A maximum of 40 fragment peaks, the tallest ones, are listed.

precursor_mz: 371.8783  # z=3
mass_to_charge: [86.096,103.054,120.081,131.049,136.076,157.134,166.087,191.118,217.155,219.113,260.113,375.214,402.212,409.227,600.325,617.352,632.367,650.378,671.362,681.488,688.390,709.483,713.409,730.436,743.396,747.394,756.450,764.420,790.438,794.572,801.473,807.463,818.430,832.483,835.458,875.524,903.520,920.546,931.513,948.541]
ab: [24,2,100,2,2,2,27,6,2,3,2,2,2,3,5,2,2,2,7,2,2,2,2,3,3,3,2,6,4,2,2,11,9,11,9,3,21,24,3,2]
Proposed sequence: FARKFNALF, probability 0.99
Molecular formula: C55H80N14O11
Monoisotopic mass: 1112.6131 Da
Cleavages seen: 6 of 8
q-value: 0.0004
From protein: Clathrin heavy chain 1 (CLTC, Q00610)
Residues: 364-372
Observed mass: 1112.613 Da
Order not fixed by the main ion series: F1-A2, K4-F5
Interpreted peaks:
immonium L/I	86.096
immonium F	120.081
y1	166.087
a2	191.118
b2	219.113
b3	375.214
b7-H2O²⁺	409.227
b5-H2O	632.367
b5	650.378
b6-NH3	747.394
b6	764.420
a7	807.463
b7-NH3	818.430
b7	835.458
a8	920.546
b8-NH3	931.513
b8	948.541

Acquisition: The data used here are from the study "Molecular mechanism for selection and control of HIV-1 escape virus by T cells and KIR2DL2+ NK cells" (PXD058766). Species listed for the study: Homo sapiens and Human immunodeficiency virus 1. Conditions of this sample: strain: CD4.221-C*12:02; material: B lymphoblastoid cells; treatment: HIV-1 NL4-3 PolV472A infection; genotype: virus Pol V472A mutant; time: 3 days post infection; extract: HLA class I peptides (W6/32 immunoprecipitation); fraction: even fraction pool. Peptides analyzed as is, no protease digest. Which instrument? Q Exactive HF.